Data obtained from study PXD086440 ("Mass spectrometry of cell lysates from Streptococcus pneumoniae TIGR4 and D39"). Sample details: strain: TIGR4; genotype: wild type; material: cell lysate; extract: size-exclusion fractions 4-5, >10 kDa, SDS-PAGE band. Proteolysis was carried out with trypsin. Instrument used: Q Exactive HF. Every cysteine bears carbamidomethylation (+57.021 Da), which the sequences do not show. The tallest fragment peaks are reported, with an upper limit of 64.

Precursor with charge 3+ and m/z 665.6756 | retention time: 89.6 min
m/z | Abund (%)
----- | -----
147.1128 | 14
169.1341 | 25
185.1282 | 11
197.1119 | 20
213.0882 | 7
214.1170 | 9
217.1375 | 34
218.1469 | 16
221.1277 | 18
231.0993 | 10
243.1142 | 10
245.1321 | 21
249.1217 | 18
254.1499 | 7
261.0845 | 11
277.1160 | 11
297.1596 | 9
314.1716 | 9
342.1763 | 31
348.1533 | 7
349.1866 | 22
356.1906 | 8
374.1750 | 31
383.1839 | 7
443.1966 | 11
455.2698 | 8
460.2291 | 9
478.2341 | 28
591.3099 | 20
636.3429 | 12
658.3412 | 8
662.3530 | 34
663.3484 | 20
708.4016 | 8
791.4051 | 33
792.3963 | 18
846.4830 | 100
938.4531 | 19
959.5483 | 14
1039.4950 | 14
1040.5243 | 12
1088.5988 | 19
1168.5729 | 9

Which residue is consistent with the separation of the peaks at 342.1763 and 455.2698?
The observed gap, 113.0935, agrees with the residue mass of leucine or isoleucine (L/I), 113.0841.

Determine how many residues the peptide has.
The peptide has 18 residues.

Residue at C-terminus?
Lysine, i.e. K.

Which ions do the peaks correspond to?
y1 +K (147.1128), y2 +A (218.1469), y3 +M (349.1866), y4 +E (478.2341), y5 +I (591.3099), y6 +A (662.3530), y7 +E (791.4051), y8 +F (938.4531), y9 +T (1039.4950), y10 +E (1168.5729), b2 +VN (214.1170), b3 +Q (342.1763), b4 +I (455.2698), y4-H2O (460.2291), b7-H2O (708.4016), b10-NH3 (1040.5243), int(EAI) (314.1716), int(FEA) (348.1533), int(NQI) (356.1906), int(IEM) (374.1750)

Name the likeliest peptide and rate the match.
VNQIGTLTETFEAIEMAK, probability 99%

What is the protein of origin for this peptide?
Enolase (eno, Q04KG2, Streptococcus pneumoniae), residues 344 to 361.

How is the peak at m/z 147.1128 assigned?
For m/z 147.1128, the assignment is y1: the last residue (K), charge 1+.